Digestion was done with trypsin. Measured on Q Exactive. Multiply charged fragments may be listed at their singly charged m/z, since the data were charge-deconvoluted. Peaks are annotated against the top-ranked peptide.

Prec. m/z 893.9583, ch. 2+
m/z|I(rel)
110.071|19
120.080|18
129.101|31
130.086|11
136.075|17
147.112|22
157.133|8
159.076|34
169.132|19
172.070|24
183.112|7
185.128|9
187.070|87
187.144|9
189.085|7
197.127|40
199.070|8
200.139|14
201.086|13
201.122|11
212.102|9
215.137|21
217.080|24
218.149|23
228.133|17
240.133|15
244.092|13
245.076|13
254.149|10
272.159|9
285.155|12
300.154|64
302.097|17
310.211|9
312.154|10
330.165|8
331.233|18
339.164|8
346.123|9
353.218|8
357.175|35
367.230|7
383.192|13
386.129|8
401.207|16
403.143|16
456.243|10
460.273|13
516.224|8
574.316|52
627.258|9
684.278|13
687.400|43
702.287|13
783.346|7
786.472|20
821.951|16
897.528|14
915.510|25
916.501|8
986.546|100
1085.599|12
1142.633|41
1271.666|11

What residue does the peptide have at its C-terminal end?
Lysine [K].

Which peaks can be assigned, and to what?
y9: 986.546
b2: 187.070
b3: 300.154
y5: 574.316
y6: 687.400
y11: 1142.633
internal LT-H2O: 197.127
internal INE: 357.175
a2: 159.076
y1-H2O: 129.101
y8: 915.510
internal TD: 217.080
y2: 218.149
y1: 147.112
internal LT: 215.137
y7: 786.472
y3: 331.233
internal IN: 228.133
internal DEG: 302.097
b4: 401.207
internal TDEG: 403.143
y2-H2O: 200.139
y4: 460.273
internal NE: 244.092
b7: 702.287
internal DE: 245.076
b7-H2O: 684.278
internal AE: 201.086
b4-H2O: 383.192
y12: 1271.666
y1-NH3: 130.086
y2-NH3: 201.122
internal LTD-H2O: 312.154
internal EVIN: 456.243
a3: 272.159
internal LT-CO: 187.144
b6-H2O: 627.258
internal TDE: 346.123
internal AL: 185.128
internal TD-H2O: 199.070
internal AL-CO: 157.133
internal LTD: 330.165
internal INE-H2O: 339.164
b5: 516.224
internal TD-CO: 189.085
b8-H2O: 783.346

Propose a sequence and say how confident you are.
DALTDEGVAEVINELAK
Estimated probability: 99%